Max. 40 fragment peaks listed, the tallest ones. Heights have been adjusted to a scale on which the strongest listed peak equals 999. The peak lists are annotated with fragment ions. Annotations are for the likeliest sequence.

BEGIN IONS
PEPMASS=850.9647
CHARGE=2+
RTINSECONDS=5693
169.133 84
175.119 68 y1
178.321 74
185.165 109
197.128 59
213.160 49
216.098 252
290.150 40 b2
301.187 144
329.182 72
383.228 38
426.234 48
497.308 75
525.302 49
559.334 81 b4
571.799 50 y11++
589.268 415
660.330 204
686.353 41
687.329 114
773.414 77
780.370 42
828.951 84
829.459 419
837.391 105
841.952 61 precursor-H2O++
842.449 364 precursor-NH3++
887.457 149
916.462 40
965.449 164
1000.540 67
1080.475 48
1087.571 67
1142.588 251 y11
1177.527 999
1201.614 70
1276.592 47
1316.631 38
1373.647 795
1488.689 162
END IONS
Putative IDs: {"[Carbamyl]-VFLRPGTGNISINNR": "30%", "another sequence or form": "70%"}
Neutral mass: 1699.915 Da

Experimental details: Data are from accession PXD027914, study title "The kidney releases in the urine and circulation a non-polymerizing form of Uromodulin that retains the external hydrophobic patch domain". Recorded for this sample: organism: Homo sapiens; method: Orbitrap Fusion Lumos, trypsin digest, EThcD. Proteins were subjected to digestion with trypsin. Frag. method: HCD.